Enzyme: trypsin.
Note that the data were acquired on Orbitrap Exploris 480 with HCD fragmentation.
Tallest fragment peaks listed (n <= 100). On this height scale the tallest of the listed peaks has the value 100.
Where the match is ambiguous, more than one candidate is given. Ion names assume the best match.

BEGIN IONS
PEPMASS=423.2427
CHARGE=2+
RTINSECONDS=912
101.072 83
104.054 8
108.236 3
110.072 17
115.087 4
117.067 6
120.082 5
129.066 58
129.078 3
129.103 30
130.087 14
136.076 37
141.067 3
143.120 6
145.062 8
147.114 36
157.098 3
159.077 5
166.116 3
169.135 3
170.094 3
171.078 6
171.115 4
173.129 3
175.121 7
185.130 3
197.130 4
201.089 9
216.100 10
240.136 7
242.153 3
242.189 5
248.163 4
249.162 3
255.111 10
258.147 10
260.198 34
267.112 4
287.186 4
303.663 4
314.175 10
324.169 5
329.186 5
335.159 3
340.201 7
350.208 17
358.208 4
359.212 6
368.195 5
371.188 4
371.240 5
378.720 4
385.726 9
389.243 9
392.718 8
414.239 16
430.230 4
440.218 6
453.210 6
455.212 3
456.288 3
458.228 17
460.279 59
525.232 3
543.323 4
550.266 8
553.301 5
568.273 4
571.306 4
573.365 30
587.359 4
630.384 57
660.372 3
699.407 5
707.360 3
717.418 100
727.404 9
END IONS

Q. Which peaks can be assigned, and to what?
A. 101.072: a2 | 117.067: int. SG-CO | 129.066: b2 | 129.103: y1-H2O | 130.087: y1-NH3 | 141.067: int. AS-H2O | 143.120: int. GL-CO | 145.062: int. SG | 147.114: y1 | 159.077: int. AS | 171.115: int. GL | 185.130: int. LA | 201.089: int. AE | 216.100: b3 | 240.136: int. SGL-H2O | 242.153: int. GLA | 242.189: y2-H2O | 255.111: b4-H2O | 258.147: int. SGL | 260.198: y2 | 287.186: y5^2 | 314.175: int. LAE | 329.186: int. ASGL | 350.208: y7-H2O^2 | 359.212: y7^2 | 368.195: b5-H2O | 385.726: y8-H2O^2 | 389.243: y3 | 414.239: precursor-H2O^2 | 460.279: y4 | 568.273: b7-H2O | 573.365: y5 | 630.384: y6 | 699.407: y7-H2O | 717.418: y7

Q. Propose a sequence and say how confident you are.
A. GASGLAELK
Assignment confidence: 0.99
Runners-up: none close

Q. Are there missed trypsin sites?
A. It has none.

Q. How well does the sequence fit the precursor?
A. Referenced to the computed m/z of 423.2400, the error is +6.4 ppm.

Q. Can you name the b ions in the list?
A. b2 and b3.

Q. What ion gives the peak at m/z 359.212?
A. m/z 359.212 is y7^2: the last 7 residues (SGLAELK), charge 2+.